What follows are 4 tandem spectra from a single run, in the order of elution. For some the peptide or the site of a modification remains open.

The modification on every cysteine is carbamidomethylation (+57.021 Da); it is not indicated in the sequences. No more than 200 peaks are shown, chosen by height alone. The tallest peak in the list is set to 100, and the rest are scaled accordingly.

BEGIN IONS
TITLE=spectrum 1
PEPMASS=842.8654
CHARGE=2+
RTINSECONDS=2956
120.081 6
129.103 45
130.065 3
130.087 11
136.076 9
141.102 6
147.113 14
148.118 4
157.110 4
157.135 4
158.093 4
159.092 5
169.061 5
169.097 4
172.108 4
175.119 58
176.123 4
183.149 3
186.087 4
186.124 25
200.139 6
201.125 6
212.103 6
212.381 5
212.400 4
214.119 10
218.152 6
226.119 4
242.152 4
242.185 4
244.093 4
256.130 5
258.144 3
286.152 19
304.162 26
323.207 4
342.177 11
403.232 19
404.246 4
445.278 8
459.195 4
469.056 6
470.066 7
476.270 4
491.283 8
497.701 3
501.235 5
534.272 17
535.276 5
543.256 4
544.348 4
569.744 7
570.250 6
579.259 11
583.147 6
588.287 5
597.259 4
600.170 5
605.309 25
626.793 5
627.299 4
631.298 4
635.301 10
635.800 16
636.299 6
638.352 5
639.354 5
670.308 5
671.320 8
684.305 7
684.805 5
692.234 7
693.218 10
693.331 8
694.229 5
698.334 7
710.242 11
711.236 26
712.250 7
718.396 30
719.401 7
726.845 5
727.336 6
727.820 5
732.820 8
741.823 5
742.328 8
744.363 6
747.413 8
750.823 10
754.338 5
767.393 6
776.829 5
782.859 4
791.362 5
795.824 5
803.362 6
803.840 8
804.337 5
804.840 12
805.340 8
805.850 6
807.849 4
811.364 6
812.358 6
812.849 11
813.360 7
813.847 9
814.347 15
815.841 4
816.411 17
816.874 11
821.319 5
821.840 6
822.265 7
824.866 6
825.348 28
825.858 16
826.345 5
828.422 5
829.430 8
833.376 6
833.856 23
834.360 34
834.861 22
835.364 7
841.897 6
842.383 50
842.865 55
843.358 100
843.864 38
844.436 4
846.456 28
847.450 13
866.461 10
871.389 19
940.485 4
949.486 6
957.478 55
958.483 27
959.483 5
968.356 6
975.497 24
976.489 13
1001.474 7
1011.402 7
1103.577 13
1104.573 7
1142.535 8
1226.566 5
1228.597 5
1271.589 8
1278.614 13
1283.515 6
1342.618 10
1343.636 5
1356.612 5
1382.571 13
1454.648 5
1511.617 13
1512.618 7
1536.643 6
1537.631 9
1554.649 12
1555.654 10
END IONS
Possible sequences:
1) GQDDLKEQLAMVER and an iron(III) ion in place of three protons (+52.911 Da), position not fixed by the fragments, probability 0.90
Precursor neutral mass: 1683.716 Da
Fragment annotation:
| m/z | ion |
|---|---|
| 157.11 | y1-H2O |
| 158.09 | a2 |
| 169.06 | b2-NH3 |
| 175.12 | y1 |
| 176.12 | y1 13C |
| 186.09 | b2 |
| 286.15 | y2-H2O |
| 304.16 | y2 |
| 403.23 | y3 |
| 469.06 | b4 |
| 534.27 | y4 |
| 535.28 | y4 13C |
| 588.29 | y5-NH3 |
| 605.31 | y5 |
| 692.23 | b6-H2O |
| 693.22 | b6-NH3 |
| 710.24 | b6 |
| 718.40 | y6 |
| 719.40 | y6 13C |
| 741.82 | y12-NH3(2+) |
| 742.33 | y12-NH3(2+) 13C |
| 814.35 | y13(2+) |
| 829.43 | y7-NH3 |
| 833.86 | precursor-H2O(2+) |
| 834.36 | precursor-NH3(2+) |
| 834.86 | precursor-NH3(2+) 13C |
| 835.36 | precursor-NH3(2+) 13C2 |
| 842.87 | precursor(2+) |
| 846.46 | y7 |
| 957.48 | y8-H2O |
| 958.48 | y8-H2O 13C |
| 959.48 | y8-H2O 13C2 |
| 975.50 | y8 |
| 1103.58 | y9 |
| 1104.57 | y9 13C |

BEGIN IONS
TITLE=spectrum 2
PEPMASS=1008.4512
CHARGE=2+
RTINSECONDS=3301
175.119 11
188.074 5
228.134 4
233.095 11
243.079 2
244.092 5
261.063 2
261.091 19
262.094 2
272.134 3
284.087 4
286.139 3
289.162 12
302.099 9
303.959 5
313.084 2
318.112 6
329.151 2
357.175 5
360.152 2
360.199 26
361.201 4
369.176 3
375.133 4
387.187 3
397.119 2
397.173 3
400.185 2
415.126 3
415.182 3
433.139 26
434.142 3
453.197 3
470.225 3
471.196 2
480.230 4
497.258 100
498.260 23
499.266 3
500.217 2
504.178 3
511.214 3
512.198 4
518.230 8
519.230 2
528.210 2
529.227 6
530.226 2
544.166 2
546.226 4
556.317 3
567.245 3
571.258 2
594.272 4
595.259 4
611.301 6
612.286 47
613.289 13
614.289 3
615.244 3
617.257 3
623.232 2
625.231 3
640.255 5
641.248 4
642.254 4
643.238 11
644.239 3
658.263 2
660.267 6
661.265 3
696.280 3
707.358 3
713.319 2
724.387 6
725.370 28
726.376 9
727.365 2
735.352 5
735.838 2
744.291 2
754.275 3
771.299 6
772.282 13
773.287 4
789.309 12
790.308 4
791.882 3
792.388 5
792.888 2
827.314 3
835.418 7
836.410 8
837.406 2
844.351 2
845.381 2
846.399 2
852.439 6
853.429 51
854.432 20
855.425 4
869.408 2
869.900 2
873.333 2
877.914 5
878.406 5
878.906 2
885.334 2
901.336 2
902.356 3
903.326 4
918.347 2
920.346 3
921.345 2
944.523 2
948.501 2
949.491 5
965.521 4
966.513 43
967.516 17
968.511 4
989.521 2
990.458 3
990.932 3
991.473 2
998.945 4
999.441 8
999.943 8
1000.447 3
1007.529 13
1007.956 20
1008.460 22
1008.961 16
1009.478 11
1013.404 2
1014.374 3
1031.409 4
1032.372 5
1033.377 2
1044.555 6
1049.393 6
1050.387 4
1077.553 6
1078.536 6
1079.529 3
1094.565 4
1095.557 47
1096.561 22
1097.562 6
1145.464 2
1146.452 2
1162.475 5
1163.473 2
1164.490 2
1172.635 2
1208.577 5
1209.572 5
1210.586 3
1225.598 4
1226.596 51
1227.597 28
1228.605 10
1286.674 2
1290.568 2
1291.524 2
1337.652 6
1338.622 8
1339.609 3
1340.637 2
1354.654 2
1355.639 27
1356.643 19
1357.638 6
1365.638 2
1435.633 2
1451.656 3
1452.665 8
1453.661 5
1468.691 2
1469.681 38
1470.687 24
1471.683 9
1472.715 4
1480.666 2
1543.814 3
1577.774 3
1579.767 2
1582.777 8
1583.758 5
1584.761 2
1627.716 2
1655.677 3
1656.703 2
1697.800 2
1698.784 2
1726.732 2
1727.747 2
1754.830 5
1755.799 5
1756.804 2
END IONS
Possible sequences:
1) MEGDLNEM[+15.9949]EIQLSQANR and a sodium ion in place of a proton (+21.982 Da), position not fixed by the fragments, probability 0.90
Precursor neutral mass: 2014.888 Da
Fragment annotation:
| m/z | ion |
|---|---|
| 175.12 | y1 |
| 233.10 | a2 |
| 243.08 | b2-H2O |
| 261.09 | b2 |
| 262.09 | b2 13C |
| 272.13 | y2-NH3 |
| 284.09 | internal EGD-H2O |
| 286.14 | internal GDL |
| 289.16 | y2 |
| 302.10 | internal EGD |
| 318.11 | b3 |
| 357.18 | internal LNE |
| 360.20 | y3 |
| 361.20 | y3 13C |
| 400.19 | internal GDLN |
| 415.13 | b4-H2O |
| 415.18 | internal EGDL |
| 433.14 | b4 |
| 434.14 | b4 13C |
| 518.23 | a5 |
| 519.23 | a5 13C |
| 528.21 | b5-H2O |
| 546.23 | b5 |
| 642.25 | b6-H2O |
| 643.24 | b6-NH3 |
| 644.24 | b6-NH3 13C |
| 660.27 | b6 |
| 661.27 | b6 13C |
| 735.84 | y12(2+) |
| 771.30 | b7-H2O |
| 772.28 | b7-NH3 |
| 773.29 | b7-NH3 13C |
| 789.31 | b7 |
| 790.31 | b7 13C |
| 999.44 | precursor-H2O(2+) |
| 999.94 | precursor-H2O(2+) 13C |
| 1000.45 | precursor-H2O(2+) 13C2 |
| 1209.57 | y10-H2O |
| 1210.59 | y10-H2O 13C |
| 1338.62 | y11-H2O |
| 1452.67 | y12-H2O |
| 1453.66 | y12-H2O 13C |
| 1583.76 | y13 |
| 1584.76 | y13 13C |
| 1755.80 | y15 |
| 1756.80 | y15 13C |

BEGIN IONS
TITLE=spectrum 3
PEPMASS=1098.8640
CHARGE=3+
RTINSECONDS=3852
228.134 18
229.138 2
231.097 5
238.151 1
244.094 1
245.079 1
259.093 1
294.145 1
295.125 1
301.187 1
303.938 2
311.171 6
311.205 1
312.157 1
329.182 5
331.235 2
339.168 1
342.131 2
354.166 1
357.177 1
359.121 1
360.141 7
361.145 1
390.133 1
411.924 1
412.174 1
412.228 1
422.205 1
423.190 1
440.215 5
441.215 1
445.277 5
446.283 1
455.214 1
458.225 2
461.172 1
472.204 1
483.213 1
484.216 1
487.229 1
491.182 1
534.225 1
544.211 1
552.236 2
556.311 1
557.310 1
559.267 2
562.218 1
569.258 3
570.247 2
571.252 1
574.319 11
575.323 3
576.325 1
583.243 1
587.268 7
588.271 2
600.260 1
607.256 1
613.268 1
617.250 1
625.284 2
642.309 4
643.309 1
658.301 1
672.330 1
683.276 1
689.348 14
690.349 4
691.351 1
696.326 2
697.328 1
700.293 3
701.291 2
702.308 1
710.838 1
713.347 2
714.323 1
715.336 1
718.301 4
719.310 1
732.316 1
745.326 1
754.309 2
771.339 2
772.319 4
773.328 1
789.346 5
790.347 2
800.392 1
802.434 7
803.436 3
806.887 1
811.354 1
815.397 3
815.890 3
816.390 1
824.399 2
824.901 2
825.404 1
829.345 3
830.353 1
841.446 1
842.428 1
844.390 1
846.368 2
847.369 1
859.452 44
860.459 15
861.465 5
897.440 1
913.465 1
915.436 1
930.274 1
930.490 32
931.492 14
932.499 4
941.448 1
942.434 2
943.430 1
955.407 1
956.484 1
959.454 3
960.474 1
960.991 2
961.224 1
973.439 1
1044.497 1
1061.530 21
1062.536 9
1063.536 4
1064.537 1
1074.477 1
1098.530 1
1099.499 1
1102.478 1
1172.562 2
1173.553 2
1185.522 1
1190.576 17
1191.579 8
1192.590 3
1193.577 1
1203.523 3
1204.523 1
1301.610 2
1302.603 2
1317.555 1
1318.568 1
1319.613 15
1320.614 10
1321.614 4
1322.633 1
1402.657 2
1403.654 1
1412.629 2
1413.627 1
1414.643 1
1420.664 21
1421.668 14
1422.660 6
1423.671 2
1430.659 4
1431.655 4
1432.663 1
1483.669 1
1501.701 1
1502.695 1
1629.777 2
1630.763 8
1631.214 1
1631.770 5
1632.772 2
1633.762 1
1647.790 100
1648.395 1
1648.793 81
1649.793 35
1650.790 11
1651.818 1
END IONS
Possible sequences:
1) TNLPSNTAFRGFGFPQGAFVTETCM[+15.9949]SAVAAK as its M+1 isotope, probability 0.30
Precursor neutral mass: 3293.570 Da (M+1 peak)
Fragment annotation:
| m/z | ion |
|---|---|
| 301.19 | a3 |
| 311.17 | b3-H2O |
| 312.16 | b3-NH3 |
| 329.18 | b3 |
| 642.31 | y12(2+) |
| 771.34 | y15-NH3(2+) |
| 1098.53 | precursor(3+) |
| 1412.63 | y13-H2O |
| 1413.63 | y13-H2O 13C |
| 1430.66 | y13 |
| 1431.66 | y13 13C |
| 1432.66 | y13 13C2 |
| 1483.67 | y14-H2O |
| 1501.70 | y14 |
| 1502.70 | y14 13C |

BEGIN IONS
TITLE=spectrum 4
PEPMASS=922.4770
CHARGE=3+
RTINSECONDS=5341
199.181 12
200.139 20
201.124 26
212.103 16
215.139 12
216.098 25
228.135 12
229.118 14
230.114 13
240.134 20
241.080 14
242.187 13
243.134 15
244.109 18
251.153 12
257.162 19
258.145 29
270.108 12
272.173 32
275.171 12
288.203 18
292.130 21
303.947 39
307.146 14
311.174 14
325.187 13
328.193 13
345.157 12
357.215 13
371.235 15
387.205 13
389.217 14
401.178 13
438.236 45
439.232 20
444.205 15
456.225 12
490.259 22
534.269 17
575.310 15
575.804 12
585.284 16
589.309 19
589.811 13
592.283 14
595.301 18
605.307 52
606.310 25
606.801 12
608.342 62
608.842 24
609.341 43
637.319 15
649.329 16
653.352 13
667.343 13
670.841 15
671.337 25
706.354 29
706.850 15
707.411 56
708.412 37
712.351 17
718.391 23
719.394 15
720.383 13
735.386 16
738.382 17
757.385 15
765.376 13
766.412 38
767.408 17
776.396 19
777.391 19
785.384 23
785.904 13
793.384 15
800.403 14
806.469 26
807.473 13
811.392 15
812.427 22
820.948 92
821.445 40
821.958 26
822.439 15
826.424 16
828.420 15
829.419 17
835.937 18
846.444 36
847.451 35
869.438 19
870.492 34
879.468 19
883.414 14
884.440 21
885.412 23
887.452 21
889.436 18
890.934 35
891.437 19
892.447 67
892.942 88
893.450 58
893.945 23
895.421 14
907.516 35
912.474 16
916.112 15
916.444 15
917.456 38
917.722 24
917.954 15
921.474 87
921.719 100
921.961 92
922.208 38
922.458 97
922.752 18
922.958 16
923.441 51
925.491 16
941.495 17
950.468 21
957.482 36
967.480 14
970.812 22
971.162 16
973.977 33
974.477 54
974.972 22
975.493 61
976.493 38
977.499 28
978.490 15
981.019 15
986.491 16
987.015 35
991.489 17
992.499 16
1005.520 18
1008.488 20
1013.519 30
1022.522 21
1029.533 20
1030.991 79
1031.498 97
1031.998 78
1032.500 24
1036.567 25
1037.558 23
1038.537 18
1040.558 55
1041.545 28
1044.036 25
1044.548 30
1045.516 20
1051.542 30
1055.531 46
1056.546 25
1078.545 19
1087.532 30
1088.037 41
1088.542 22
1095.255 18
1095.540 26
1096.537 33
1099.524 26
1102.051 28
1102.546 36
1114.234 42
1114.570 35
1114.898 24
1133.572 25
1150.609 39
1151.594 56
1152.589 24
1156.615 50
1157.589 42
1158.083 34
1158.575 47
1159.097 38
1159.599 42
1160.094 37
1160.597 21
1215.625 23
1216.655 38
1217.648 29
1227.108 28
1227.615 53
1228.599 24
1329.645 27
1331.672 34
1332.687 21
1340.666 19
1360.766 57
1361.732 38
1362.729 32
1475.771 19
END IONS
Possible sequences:
1) ISHTDLVIGCLVDLATGLM[+15.9949]TFTANGK as its M+2 isotope, probability 0.85
Matched intensity: 9% | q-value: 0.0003 | Precursor neutral mass: 2764.409 Da (M+2 peak)
Fragment annotation:
| m/z | ion |
|---|---|
| 201.12 | b2 |
| 389.22 | y4 |
| 439.23 | b4 |
| 490.26 | y5 |
| 605.31 | b11(2+) |
| 637.32 | y6 |
| 649.33 | b6-H2O |
| 667.34 | b6 |
| 670.84 | y13(2+) |
| 671.34 | y13(2+) 13C |
| 738.38 | y7 |
| 766.41 | b7 |
| 767.41 | b7 13C |
| 885.41 | y8 |
| 1013.52 | b19(2+) |
| 1055.53 | y10 |
| 1078.55 | b10-H2O |
| 1096.54 | b10 |
| 1227.62 | y12 |
| 1340.67 | y13 |

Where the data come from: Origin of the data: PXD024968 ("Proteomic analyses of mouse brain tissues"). The sample originates from Mus musculus. Digestion of the proteins employed trypsin. Precursors were fragmented using HCD; instrument: Q Exactive HF.